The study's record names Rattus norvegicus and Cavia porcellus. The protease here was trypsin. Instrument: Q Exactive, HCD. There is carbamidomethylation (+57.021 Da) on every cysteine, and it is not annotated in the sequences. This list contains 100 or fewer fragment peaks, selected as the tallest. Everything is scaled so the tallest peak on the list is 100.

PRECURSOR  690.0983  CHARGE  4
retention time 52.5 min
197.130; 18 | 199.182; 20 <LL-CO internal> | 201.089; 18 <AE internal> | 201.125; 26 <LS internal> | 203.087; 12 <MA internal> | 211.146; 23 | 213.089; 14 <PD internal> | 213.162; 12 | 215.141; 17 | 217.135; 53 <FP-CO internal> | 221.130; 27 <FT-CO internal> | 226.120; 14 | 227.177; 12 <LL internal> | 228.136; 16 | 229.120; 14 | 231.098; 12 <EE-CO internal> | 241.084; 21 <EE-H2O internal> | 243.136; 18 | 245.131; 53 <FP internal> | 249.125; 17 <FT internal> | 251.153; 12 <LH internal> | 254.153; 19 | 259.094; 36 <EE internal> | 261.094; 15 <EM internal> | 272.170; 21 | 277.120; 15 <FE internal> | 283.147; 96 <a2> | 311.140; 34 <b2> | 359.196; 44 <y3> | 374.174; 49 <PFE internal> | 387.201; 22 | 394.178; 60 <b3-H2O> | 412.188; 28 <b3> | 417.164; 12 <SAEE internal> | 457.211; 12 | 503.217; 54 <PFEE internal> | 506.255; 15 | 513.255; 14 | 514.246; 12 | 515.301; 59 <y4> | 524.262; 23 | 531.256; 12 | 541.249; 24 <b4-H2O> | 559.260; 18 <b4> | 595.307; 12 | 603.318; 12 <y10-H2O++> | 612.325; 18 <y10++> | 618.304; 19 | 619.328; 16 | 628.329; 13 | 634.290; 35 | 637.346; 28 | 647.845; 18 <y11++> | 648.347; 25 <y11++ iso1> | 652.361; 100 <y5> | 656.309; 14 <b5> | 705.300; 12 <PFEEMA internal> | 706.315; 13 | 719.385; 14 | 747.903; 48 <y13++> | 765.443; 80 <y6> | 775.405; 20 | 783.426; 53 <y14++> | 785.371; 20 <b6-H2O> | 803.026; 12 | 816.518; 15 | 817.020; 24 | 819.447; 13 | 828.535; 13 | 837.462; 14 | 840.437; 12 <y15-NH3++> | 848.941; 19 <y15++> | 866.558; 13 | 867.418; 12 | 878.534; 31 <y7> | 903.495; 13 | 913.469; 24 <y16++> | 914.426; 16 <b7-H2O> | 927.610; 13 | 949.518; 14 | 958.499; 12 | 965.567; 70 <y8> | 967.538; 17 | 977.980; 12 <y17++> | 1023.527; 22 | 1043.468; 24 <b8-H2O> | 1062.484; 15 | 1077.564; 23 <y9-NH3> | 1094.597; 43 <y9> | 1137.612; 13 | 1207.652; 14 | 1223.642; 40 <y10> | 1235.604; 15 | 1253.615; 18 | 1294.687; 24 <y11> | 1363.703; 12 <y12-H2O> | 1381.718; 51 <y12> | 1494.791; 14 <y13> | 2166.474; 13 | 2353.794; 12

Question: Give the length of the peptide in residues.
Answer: Its length is 23 residues.

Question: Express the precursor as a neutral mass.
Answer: Taking the proton mass 1.00728 off the m/z and then multiplying by 4 gives 2756.364 Da.

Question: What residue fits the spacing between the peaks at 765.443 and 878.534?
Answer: A residue mass of 113.084, that of leucine or isoleucine (L/I), matches the observed gap of 113.091.

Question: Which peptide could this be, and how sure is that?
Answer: YFTFPFEEMALSAEESLLHRPDK [confident]

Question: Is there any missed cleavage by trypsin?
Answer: No, none.

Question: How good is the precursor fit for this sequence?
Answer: Calc. m/z 690.0862, error +17.6 ppm.

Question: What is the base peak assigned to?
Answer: For m/z 652.361, the assignment is y5: the last 5 residues (HRPDK), charge 1+.